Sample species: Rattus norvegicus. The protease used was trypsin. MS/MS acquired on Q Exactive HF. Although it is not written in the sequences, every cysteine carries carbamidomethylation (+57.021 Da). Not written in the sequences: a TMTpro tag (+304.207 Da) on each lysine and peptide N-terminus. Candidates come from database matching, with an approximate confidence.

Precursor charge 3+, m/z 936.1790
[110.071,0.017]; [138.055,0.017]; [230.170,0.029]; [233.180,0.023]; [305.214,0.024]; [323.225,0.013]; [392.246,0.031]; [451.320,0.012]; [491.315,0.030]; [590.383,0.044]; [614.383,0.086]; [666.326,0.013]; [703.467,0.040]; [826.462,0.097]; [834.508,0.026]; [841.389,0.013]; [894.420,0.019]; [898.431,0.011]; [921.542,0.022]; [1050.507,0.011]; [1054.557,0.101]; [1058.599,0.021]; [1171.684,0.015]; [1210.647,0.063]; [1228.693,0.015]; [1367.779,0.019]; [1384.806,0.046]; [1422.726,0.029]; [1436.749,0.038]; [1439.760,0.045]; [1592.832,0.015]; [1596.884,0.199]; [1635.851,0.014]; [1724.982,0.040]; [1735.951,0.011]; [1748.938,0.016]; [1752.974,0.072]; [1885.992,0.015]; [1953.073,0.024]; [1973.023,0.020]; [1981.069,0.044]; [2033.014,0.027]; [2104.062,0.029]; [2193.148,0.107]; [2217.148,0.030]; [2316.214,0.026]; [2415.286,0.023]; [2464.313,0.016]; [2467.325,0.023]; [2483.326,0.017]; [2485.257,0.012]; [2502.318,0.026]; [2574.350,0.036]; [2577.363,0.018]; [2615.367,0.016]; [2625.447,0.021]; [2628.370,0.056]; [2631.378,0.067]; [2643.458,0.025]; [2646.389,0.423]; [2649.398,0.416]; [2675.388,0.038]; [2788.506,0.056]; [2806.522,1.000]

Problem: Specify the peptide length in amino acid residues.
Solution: It contains 20 residues.

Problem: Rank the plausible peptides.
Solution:
1) SVVLMSHLGRPDGVPMPDKY [firm, 99%]

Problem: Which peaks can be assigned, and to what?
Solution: {"Imm-H": 110.071, "cleaved tag": 305.214, "b(1)": 392.246, "b(2)": 491.315, "b(3)": 590.383, "y(2)": 614.383, "b(4)": 703.467, "y(4)": 826.462, "b(5)": 834.508, "b(6)": 921.542, "y(6)": 1054.557, "b(7)": 1058.599, "b(8)": 1171.684, "y(8)": 1210.647, "b(10)-NH3": 1367.779, "b(10)": 1384.806, "y(10)": 1422.726, "b(12)": 1596.884, "y(12)": 1635.851, "a(14)": 1724.982, "b(14)-NH3": 1735.951, "y(13)": 1748.938, "b(14)": 1752.974, "y(14)": 1885.992, "a(16)": 1953.073, "y(15)": 1973.023, "b(16)": 1981.069, "y(16)": 2104.062, "b(18)": 2193.148, "y(17)": 2217.148, "y(18)": 2316.214, "y(19)": 2415.286, "b(19)": 2625.447, "precursor": 2806.522}

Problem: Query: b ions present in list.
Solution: b1, b2, b3, b4, b5, b6, b7, b8, b10, b12, b14, b16, b18 and b19.

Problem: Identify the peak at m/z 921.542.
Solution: mz=921.542; ion=b(6); description=the first 6 residues (SVVLMS), charge 1+

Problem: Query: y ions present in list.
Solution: y2, y4, y6, y8, y10, y12, y13, y14, y15, y16, y17, y18 and y19.